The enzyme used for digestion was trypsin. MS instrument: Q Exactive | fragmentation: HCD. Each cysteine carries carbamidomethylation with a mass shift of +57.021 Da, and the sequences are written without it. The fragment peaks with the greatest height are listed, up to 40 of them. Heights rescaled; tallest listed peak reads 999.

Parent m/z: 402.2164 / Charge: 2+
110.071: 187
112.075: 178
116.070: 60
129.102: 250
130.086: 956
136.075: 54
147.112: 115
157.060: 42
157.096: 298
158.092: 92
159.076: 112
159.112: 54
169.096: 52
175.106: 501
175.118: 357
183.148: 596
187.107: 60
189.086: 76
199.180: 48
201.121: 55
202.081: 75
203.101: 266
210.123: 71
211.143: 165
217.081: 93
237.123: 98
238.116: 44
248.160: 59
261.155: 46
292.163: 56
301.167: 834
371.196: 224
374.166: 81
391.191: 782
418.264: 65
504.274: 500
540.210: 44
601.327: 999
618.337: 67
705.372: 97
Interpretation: TTPISER
Probability: 95%
Modified residues: none; Formula: C33H58N10O13; Monoisotopic mass: 802.4185 Da; Precursor error: -0.3 ppm; Bonds covered: 4 of 6
Fragment assignments: y1-NH3+ at 158.092, a2+ at 175.106, y1+ at 175.118, int. PI-CO at 183.148, int. SE-CO at 189.086, int. IS at 201.121, b2+ at 203.101, int. PI at 211.143, int. SE at 217.081, y5-H2O++ at 292.163, y5++ at 301.167, y3-NH3+ at 374.166, y3+ at 391.191, y4+ at 504.274, y5+ at 601.327